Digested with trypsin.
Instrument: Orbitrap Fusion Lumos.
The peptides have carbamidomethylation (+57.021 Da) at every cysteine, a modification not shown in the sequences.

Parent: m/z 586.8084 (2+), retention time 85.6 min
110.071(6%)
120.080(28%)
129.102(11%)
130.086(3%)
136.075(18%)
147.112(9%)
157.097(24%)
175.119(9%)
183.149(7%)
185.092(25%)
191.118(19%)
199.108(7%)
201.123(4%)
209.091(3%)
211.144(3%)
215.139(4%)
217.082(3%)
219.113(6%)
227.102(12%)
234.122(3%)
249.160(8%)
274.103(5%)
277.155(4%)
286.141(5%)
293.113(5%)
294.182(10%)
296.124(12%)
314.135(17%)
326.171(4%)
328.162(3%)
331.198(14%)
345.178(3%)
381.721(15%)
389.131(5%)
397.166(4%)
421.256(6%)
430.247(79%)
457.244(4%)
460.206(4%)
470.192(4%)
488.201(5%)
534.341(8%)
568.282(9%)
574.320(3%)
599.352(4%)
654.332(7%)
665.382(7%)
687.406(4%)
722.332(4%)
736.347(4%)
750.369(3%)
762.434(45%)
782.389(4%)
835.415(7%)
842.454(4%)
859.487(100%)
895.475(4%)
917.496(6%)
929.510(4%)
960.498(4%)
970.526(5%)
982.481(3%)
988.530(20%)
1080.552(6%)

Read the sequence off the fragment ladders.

The precursor ion at m/z 586.8084 carries charge 2+, so its neutral mass is 1171.602 Da.

y series, C-terminal residue first, counted from water plus a proton (19.018):
y1 175.119: +156.101 = R
y3 421.256: +246.137 = possibly F + V (order not shown)
y4 534.341: +113.085 = L/I
y5 665.382: +131.041 = M
y6 762.434: +97.052 = P
y7 859.487: +97.053 = P
y8 988.530: +129.043 = E
Step from the final y ion to the whole peptide (MH+): 184.08 = possibly P + S (order not shown)

b series | from N-terminus | start H+ (1.007):
b2 185.092: +184.085 = possibly P + S (order not shown)
b3 314.135: +129.043 = E

Sequence with mass gaps: <gap 184.085>EPPML<gap 246.137>R. L is written for L/I.

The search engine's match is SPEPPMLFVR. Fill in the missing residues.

Gap 184.085 -> SP (184.085)
Gap 246.137 -> FV (246.137)
Total: 1171.606 Da calculated, 1171.602 Da from the precursor.

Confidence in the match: 99%
Marked peaks: 120.08: immonium F; 157.10: a2; 175.12: y1; 185.09: b2; 199.11: internal-PE-CO; 209.09: internal-PE-H2O; 227.10: internal-PE; 286.14: a3; 296.12: b3-H2O; 314.14: b3; 381.72: y6++; 421.26: y3; 430.25: y7++; 534.34: y4; 665.38: y5; 762.43: y6; 842.45: y7-NH3; 859.49: y7; 970.53: y8-H2O; 988.53: y8